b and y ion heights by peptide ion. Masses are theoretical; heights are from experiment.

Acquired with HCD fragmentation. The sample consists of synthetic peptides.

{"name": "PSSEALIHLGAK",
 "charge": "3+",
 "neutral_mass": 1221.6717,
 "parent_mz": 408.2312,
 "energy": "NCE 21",
 "masses": [147.113, 185.092, 218.150, 263.161, 272.124, 275.171, 319.703, 376.245, 388.255, 401.167, 411.763, 418.219, 472.204, 474.761, 476.285, 503.272, 519.801, 525.314, 538.790, 563.317, 585.288, 638.398, 698.372, 751.482, 822.520, 951.562],
 "heights": [120, 192, 23, 318, 17, 161, 124, 49, 290, 76, 163, 219, 228, 54, 70, 120, 584, 468, 176, 999, 310, 286, 71, 120, 117, 24],
 "ann": ["y1", "b2", "y2", "y5(2+)", "b3", "y3", "y6(2+)", "y7(2+)", "y4", "b4", "y8(2+)", "b8(2+)", "b5", "b9(2+)", "y9(2+)", "b10(2+)", "y10(2+)", "y5", "b11(2+)", "y11(2+)", "b6", "y6", "b7", "y7", "y8", "y9"]}

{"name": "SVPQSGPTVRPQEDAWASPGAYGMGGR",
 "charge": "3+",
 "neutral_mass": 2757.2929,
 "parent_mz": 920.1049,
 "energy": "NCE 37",
 "masses": [175.119, 187.108, 232.140, 433.203, 477.224, 640.287, 711.324, 768.346, 865.398, 952.431, 953.437, 1023.468, 1053.495, 1102.021, 1130.532, 1174.048, 1209.547, 1238.077, 1280.584, 1286.604, 1478.723, 1749.765],
 "heights": [471, 101, 65, 219, 248, 250, 79, 318, 999, 498, 273, 401, 106, 156, 325, 631, 177, 146, 274, 212, 82, 87],
 "ann": ["y1", "b2", "y2", "y9(2+)", "y5", "y6", "y7", "y8", "y9", "y10", "y18(2+)", "y11", "y20(2+)", "y21(2+)", "y22(2+)", "y23(2+)", "y12", "y24(2+)", "y13", "y25(2+)", "b14", "y17"]}

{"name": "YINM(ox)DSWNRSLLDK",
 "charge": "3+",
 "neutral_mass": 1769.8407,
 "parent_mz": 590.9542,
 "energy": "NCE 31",
 "masses": [147.113, 262.140, 277.155, 366.224, 375.224, 391.198, 423.246, 488.308, 516.285, 538.233, 559.801, 575.340, 617.315, 642.277, 653.260, 690.832, 698.819, 731.441, 747.854, 804.396, 812.875, 845.484, 1031.563, 1118.595],
 "heights": [137, 137, 127, 5, 68, 29, 11, 11, 17, 11, 140, 17, 101, 5, 4, 121, 15, 5, 999, 164, 4, 18, 12, 22],
 "ann": ["y1", "y2", "b2", "y6(2+)", "y3", "b3", "y7(2+)", "y4", "y8(2+)", "b4", "y9(2+)", "y5", "y10(2+)", "b10(2+)", "b5", "y11(2+)", "b11(2+)", "y6", "y12(2+)", "y13(2+)", "b13(2+)", "y7", "y8", "y9"]}

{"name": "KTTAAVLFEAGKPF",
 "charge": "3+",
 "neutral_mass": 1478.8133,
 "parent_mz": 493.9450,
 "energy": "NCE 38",
 "masses": [166.086, 230.150, 263.139, 331.198, 391.234, 402.235, 448.255, 473.272, 519.293, 572.340, 648.335, 685.424, 795.404, 832.493, 961.535],
 "heights": [217, 25, 999, 14, 76, 58, 160, 318, 266, 644, 116, 332, 54, 46, 16],
 "ann": ["y1", "b2", "y2", "b3", "y3", "b4", "y4", "b5", "y5", "b6", "y6", "b7", "y7", "b8", "b9"]}

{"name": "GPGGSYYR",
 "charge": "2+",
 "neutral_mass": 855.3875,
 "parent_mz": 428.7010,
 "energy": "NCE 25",
 "masses": [155.081, 175.119, 212.103, 269.124, 294.642, 338.182, 356.156, 400.190, 501.246, 519.220, 588.278, 645.299, 682.283, 702.321, 799.373],
 "heights": [205, 28, 73, 42, 5, 26, 15, 541, 76, 2, 108, 169, 2, 999, 5],
 "ann": ["b2", "y1", "b3", "b4", "y4(2+)", "y2", "b5", "y7(2+)", "y3", "b6", "y4", "y5", "b7", "y6", "y7"]}

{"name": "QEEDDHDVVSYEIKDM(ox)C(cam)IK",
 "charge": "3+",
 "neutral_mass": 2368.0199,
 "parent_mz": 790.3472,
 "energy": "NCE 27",
 "masses": [147.113, 258.108, 405.696, 462.238, 484.683, 567.263, 608.291, 651.807, 682.290, 810.385, 876.918, 923.469, 934.432, 991.945, 1052.511, 1056.467, 1067.428, 1302.607],
 "heights": [528, 216, 242, 635, 261, 453, 271, 439, 842, 999, 438, 564, 290, 316, 403, 649, 190, 375],
 "ann": ["y1", "b2", "y6(2+)", "y7(2+)", "b8(2+)", "y4", "y9(2+)", "y10(2+)", "y5", "y6", "y14(2+)", "y7", "y15(2+)", "y16(2+)", "y8", "y17(2+)", "b9", "y10"]}

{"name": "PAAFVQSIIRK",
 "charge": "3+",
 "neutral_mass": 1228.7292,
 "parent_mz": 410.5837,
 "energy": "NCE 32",
 "masses": [147.113, 169.097, 208.653, 240.134, 265.195, 303.214, 308.711, 372.740, 387.203, 416.298, 422.274, 486.271, 495.808, 529.382, 531.327, 566.846, 614.330, 616.414, 701.362, 744.473, 843.541, 990.609],
 "heights": [83, 244, 16, 497, 55, 98, 52, 42, 848, 477, 72, 314, 86, 253, 97, 102, 48, 999, 28, 336, 105, 33],
 "ann": ["y1", "b2", "y3(2+)", "b3", "y4(2+)", "y2", "y5(2+)", "y6(2+)", "b4", "y3", "y7(2+)", "b5", "y8(2+)", "y4", "y9(2+)", "y10(2+)", "b6", "y5", "b7", "y6", "y7", "y8"]}